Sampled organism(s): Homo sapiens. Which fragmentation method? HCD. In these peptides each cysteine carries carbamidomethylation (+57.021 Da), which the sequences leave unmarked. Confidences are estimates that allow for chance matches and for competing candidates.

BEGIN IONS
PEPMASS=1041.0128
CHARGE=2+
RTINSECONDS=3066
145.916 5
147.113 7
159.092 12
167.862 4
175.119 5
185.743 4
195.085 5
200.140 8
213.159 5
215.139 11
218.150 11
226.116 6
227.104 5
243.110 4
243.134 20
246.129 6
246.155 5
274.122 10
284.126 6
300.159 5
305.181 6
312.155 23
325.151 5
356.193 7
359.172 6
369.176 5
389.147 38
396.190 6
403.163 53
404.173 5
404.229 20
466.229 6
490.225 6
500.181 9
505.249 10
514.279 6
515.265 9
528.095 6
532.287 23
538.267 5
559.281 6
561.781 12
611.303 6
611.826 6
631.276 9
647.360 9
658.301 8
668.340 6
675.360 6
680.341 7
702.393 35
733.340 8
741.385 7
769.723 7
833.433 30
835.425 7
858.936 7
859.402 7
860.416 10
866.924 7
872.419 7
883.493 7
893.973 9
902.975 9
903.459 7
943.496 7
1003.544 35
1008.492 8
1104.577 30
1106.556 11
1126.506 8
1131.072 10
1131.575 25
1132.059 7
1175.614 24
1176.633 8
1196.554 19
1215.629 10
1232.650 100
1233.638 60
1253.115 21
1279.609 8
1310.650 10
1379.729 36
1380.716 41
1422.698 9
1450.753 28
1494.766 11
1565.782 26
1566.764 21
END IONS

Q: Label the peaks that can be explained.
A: 147.113 y1, 159.092 imm(W), 200.140 y2-H2O, 215.139 a2, 218.150 y2, 243.134 b2, 246.129 internal CL-CO, 274.122 internal CL, 389.147 internal CLD, 403.163 b3, 404.229 y3, 514.279 y4-H2O, 515.265 y4-NH3, 532.287 y4, 631.276 b5, 702.393 y6, 833.433 y7, 1003.544 y9, 1104.577 y10, 1175.614 y11, 1215.629 y12-NH3, 1232.650 y12, 1379.729 y13, 1450.753 y14, 1565.782 y15

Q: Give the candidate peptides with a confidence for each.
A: LECLDAFGATGIMGLQWAK - 99%

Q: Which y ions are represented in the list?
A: y1, y2, y3, y4, y6, y7, y9, y10, y11, y12, y13, y14 and y15.

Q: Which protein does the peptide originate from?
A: tRNA (guanine(27)-N(2))-dimethyltransferase (TRMT1L, Q7Z2T5), residues 277 to 295.

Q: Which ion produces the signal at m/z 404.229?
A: You are looking at y3 at m/z 404.229, which corresponds to the last 3 residues (WAK), charge 1+.